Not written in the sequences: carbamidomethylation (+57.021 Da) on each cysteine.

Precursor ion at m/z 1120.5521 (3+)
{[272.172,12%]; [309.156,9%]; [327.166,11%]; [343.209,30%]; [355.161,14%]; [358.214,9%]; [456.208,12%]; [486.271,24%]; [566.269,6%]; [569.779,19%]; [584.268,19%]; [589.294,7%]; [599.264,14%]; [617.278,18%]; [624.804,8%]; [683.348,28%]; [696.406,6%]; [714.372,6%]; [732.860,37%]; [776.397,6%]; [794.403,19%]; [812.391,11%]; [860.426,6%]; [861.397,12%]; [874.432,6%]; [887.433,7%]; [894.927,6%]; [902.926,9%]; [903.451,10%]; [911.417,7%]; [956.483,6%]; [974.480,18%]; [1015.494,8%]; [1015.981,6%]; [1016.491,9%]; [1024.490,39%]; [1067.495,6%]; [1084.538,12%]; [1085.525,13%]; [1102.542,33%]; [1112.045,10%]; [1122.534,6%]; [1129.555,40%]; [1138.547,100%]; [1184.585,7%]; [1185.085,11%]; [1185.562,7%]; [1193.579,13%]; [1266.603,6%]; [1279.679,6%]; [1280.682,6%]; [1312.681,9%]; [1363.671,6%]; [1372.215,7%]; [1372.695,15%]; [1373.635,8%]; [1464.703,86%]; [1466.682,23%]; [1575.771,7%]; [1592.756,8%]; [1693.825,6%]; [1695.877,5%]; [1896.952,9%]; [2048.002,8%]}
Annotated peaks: y(2) at 272.17 | y(3) at 343.21 | y(7) at 683.35 | y(8) at 812.39 | y(11) at 1138.55 | y(11)++ at 569.78 | y(12) at 1266.60 | y(14) at 1464.70 | y(14)++ at 732.86 | y(15) at 1592.76 | y(16) at 1693.83 | y(19)++ at 1024.49 | y(21)++ at 1129.56 | y(22)++ at 1193.58 | b(6) at 617.28 | b(8) at 861.40 | b(9) at 974.48 | b(10) at 1102.54 | b(12) at 1312.68 | y(12)-H2O++ at 624.80 | y(17)-NH3++ at 902.93 | y(19)-H2O++ at 1015.49 | y(19)-NH3++ at 1015.98 | y(22)-H2O++ at 1184.59 | y(22)-NH3++ at 1185.09 | y(25)-NH3++ at 1363.67 | b(6)-H2O at 599.26 | b(9)-H2O at 956.48 | b(10)-H2O at 1084.54 | b(10)-NH3 at 1085.53 | TQP-H2O internal at 309.16 | TQP internal at 327.17 | PEQ internal at 355.16 | PFL internal at 358.21 | PEQT internal at 456.21 | PFLQ internal at 486.27 | PEQTQ internal at 584.27 | PFLQPL internal at 696.41 | y(19)-NH3++ isotope at 1016.49
Likeliest peptide: VETSEAPFLQPLPEQTQPTQPTQEGPADAPR [fairly confident]
Precursor mass error: +0.8 ppm
Bonds covered: 14 of 30

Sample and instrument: Taxonomy: Myxococcus xanthus. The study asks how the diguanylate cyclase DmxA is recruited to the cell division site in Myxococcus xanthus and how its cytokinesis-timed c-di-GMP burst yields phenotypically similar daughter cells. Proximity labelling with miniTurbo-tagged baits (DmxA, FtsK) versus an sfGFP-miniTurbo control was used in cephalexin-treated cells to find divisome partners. Sample conditions: material: cells; treatment: biotin 100 µM and cephalexin 35 µg/ml; time: 4 h; medium: 1% CTT liquid medium; extract: streptavidin enrichment of biotinylated proteins, on-bead tryptic digest. The proteins underwent trypsin digestion. Precursors were fragmented using HCD; instrument: Orbitrap Exploris 480.